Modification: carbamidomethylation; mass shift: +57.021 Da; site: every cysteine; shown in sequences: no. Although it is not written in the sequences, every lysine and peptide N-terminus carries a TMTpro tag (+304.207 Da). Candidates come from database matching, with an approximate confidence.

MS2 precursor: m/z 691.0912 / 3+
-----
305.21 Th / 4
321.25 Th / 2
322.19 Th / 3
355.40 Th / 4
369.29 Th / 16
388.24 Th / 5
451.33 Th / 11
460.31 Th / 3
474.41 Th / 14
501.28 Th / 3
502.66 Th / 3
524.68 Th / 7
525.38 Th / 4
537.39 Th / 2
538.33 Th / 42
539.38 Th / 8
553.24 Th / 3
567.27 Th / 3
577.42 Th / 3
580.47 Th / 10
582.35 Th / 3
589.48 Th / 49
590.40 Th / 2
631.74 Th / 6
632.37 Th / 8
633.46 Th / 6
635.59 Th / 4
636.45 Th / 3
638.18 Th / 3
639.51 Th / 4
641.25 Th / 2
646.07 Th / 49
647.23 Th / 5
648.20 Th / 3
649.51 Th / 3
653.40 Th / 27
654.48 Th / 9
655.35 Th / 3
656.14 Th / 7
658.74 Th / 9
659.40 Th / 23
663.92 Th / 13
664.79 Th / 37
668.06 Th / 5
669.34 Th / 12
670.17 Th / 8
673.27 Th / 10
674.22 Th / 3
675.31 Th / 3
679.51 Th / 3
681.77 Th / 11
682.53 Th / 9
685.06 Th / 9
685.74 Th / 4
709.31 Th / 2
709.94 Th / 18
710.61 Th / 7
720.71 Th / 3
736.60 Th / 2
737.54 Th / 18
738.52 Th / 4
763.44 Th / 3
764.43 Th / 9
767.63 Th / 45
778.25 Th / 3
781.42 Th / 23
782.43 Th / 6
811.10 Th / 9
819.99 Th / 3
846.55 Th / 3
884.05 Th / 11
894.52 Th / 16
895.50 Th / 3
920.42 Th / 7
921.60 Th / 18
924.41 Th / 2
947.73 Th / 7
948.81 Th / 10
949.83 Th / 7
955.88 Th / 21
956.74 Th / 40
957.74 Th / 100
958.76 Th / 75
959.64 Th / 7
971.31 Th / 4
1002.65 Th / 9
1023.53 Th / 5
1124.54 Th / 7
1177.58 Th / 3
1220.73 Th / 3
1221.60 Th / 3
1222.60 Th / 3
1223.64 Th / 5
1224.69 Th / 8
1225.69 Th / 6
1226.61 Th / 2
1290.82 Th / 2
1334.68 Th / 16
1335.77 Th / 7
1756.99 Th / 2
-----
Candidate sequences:
1. KPITEIQDSK 0.99
Modified residues: only the fixed ones
Elemental formula: C74[13C]21H162N16[15N]6O27
Monoisotopic mass: 2070.2506 Da
Matched intensity: 42%
Bonds covered: 8 of 9
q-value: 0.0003
Protein match: Nuclear valosin-containing protein-like (NVL, O15381)
Protein positions: 199-208
Matched peaks: b1(2+) 369.29, y1 451.33, b3(2+) 474.41, y2 538.33, y2 13C 539.38, b5-H2O(2+) 580.47, b5(2+) 589.48, b6(2+) 646.07, y3 653.40, y3 13C 654.48, y9(2+) 668.06, prec-H2O(3+) 685.06, b7(2+) 709.94, b1 737.54, b1 13C 738.52, y4-H2O 763.44, y4-NH3 764.43, b8(2+) 767.63, y4 781.42, y4 13C 782.43, b9(2+) 811.10, y5 894.52, y5 13C 895.50, b3 947.73, y6 1023.53, y7 1124.54, b6 1290.82, y9 1334.68, y9 13C 1335.77

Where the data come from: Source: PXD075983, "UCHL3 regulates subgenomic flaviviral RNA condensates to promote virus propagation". Sample from Homo sapiens. Sample details: strain: HEK293; material: streptavidin pulldown of cell lysate; extract: biotinylated proteins (BASU proximity labelling, streptavidin enrichment); mixed conditions: ZIKV sfRNA-BoxB or control RNA motif, Zika virus or mock infection. Proteins were cut into peptides with trypsin. MS/MS on Q Exactive HF, fragmentation by CID. Fragment tolerance: 0.5 m/z.